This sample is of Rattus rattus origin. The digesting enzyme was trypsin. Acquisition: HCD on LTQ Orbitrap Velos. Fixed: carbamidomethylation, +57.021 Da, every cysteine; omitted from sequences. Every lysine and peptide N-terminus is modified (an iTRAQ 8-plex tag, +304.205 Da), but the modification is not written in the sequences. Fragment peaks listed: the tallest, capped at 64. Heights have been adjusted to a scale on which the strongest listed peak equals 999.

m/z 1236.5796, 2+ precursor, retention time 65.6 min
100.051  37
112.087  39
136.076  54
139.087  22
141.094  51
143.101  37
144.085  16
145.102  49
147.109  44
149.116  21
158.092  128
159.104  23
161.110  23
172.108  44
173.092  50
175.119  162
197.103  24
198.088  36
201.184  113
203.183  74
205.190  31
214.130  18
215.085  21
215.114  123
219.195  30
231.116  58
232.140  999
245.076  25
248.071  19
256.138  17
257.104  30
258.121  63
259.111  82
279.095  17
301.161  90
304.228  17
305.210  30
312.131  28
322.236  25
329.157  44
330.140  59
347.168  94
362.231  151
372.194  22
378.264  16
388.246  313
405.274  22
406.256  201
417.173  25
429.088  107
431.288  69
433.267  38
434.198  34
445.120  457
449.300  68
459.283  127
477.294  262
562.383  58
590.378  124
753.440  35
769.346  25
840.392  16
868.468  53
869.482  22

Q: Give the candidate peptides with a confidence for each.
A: TALYDESCSSTLASTFSN[+0.9840]GR [99%]

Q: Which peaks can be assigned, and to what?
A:
y2 232.140
b2 477.294
b1 406.256
y1 175.119
y1-NH3 158.092
b2-H2O 459.283
b3 590.378
y2-NH3 215.114
y3 347.168
a2 449.300
y3-NH3 330.140
a3 562.383
immonium Y 136.076
b5 868.468
y3-H2O 329.157
immonium R-NH3 112.087
b4 753.440
y4 434.198
whole tag 305.210
int DE 245.076
y4-NH3 417.173
y7 769.346
b5 isotope 869.482
int SC 248.071
y2-H2O 214.130
int YD 279.095
y8 840.392
a1 378.264

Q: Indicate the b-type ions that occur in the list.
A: b1, b2, b3, b4 and b5.

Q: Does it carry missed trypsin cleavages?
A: None.

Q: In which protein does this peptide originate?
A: Neuroendocrine convertase 2 (Pcsk2, P28841, Rattus norvegicus), residues 339 to 358.

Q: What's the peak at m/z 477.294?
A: The signal at m/z 477.294 corresponds to b2, namely the first 2 residues (TA), charge 1+.